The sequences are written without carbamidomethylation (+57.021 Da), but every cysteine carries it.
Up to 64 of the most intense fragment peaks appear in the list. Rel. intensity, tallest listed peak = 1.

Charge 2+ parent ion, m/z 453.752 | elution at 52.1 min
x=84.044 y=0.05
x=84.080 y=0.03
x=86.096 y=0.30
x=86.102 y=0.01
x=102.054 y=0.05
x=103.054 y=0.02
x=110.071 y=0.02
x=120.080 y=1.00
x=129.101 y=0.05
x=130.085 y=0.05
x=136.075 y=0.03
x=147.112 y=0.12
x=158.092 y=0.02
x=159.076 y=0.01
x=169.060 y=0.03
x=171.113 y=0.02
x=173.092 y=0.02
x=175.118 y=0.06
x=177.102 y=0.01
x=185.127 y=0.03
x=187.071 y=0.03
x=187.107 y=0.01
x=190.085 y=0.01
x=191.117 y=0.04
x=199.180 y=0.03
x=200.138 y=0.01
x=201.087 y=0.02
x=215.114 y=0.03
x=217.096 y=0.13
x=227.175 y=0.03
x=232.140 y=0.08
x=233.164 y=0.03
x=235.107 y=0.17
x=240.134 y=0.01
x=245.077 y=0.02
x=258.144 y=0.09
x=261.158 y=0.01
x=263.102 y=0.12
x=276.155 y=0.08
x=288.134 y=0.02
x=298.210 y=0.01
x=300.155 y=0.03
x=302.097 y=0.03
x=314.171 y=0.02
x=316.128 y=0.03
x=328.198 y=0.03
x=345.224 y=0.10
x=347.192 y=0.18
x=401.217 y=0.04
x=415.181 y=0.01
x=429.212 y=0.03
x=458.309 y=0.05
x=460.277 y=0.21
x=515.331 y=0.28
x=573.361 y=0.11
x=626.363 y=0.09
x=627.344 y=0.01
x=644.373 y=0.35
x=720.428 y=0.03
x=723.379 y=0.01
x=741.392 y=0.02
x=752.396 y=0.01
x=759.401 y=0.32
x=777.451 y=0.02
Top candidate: EGFLLAEK
Match probability: 99%
PTMs: none; Molecular formula: C42H67N9O13; From protein: Dynein heavy chain, cytoplasmic (TGME49_294550, S8FCG7); Location: 4303-4310; Observed mass: 905.489 Da; Order not shown by the fragments: none
Peak annotations:
E-H2O immonium 84.04
K-NH3 immonium 84.08
L/I immonium 86.10
a1 102.05
F immonium 120.08
y1-H2O 129.10
y1-NH3 130.09
y1 147.11
a2 159.08
b2-H2O 169.06
int AE-CO 173.09
int LA 185.13
b2 187.07
int LL-CO 199.18
int AE 201.09
int LL 227.18
int FL-CO 233.16
y2-H2O 258.14
int FL 261.16
y2 276.16
int LLA 298.21
int LAE 314.17
b3-H2O 316.13
y3 347.19
b4-H2O 429.21
y4 460.28
y5 573.36
y6 720.43
y7 777.45
Apparently also in the isolation window: FDEGLLGR, 2+, precursor 453.74. Ions: y1 175.12, y2 232.14, b2 263.10, y3 345.22, y4 458.31, y5 515.33, y6 644.37, y7 759.40

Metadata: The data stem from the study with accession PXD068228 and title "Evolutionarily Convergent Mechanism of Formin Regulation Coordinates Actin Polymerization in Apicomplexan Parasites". Taxonomy: Toxoplasma gondii ME49. Proteins were digested with trypsin. The spectra were recorded on Orbitrap Eclipse.